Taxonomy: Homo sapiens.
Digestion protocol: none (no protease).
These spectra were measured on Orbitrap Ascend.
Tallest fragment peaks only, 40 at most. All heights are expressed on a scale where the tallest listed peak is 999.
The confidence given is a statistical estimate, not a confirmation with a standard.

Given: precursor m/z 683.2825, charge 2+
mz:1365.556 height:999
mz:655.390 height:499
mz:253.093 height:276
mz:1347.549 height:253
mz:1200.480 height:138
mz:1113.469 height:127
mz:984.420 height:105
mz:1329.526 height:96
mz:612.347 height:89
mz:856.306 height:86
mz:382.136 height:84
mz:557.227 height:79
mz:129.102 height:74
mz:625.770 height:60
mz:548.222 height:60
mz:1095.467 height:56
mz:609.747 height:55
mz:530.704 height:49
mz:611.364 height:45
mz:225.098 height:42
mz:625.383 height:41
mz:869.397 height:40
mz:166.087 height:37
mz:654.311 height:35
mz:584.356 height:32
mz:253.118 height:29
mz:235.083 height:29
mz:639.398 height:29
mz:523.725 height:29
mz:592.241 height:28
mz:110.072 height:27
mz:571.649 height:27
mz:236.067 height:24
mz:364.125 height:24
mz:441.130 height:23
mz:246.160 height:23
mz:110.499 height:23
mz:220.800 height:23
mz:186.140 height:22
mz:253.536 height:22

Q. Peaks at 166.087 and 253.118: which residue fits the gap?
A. The gap comes to 87.031. The residue that fits is serine (S), residue mass 87.032.

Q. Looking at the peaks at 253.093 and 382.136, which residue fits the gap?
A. Taking the difference yields 129.043, in agreement with glutamate (E), residue mass 129.043.

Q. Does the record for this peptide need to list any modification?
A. No.

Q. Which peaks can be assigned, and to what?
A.
166.087 → y1 +F
253.118 → y2 +S
654.311 → y6
869.397 → y8 +TN
1113.469 → y10 +ED
625.770 → y11++ +H
253.093 → b2 +DH
382.136 → b3 +E
856.306 → b8
557.227 → b10++ +KE
1200.480 → b11 +S
1095.467 → y10-H2O
235.083 → b2-H2O
364.125 → b3-H2O
548.222 → b10-H2O++
225.098 → a2
1365.556 → prec
110.072 → immonium H

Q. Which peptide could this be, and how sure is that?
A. DHEDTNGSKESF 99%

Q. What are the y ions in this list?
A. y1, y2, y6, y8, y10 and y11.

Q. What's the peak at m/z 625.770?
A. The m/z 625.770 peak is y11++, meaning the last 11 residues (HEDTNGSKESF), charge 2+.